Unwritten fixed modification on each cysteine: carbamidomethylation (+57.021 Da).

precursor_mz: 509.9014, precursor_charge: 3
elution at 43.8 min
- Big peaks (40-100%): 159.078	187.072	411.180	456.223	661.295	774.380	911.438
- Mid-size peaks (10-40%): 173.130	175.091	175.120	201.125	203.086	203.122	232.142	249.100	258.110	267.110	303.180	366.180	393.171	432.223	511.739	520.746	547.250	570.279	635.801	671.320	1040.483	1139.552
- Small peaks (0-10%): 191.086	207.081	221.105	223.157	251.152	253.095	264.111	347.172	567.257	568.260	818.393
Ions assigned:
- 175.120: y(1) +R
- 303.180: y(2) +Q
- 432.223: y(3) +E
- 547.250: y(4) +D
- 661.295: y(5) +N
- 774.380: y(6) +L
- 911.438: y(7) +H
- 456.223: y(7)(2+)
- 1040.483: y(8) +E
- 520.746: y(8)(2+)
- 1139.552: y(9) +V
- 570.279: y(9)(2+)
- 635.801: y(10)(2+) +M
- 671.320: y(11)(2+) +A
- 187.072: b(2) +GE
- 258.110: b(3) +A
- 511.739: y(8)-H2O(2+)
- 159.078: a(2)
- 175.091: int(AM-CO)
- 203.086: int(AM)
- 223.157: int(HL-CO)
- 249.100: int(EH-H2O)
- 251.152: int(HL)
- 267.110: int(EH)
- 366.180: int(VEH)
Putative peptide: GEAMVEHLNDEQR, probability 99%
PTMs: none
Molecular formula: C61H98N20O24S
Calculated monoisotopic mass: 1526.6784 Da
Mass error: +2.6 ppm
Source protein: Short-chain dehydrogenase/reductase (BmSDR1, D4Q9I1)
Protein positions: 209-221
Observed mass: 1526.682 Da
Residues the ladder does not order: G1-E2

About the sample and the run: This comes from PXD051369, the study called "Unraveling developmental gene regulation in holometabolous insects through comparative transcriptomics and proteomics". The analysed material came from Bombyx mori. Digestion of the proteins employed trypsin. The instrument was Orbitrap Exploris 480, and the fragmentation method was HCD.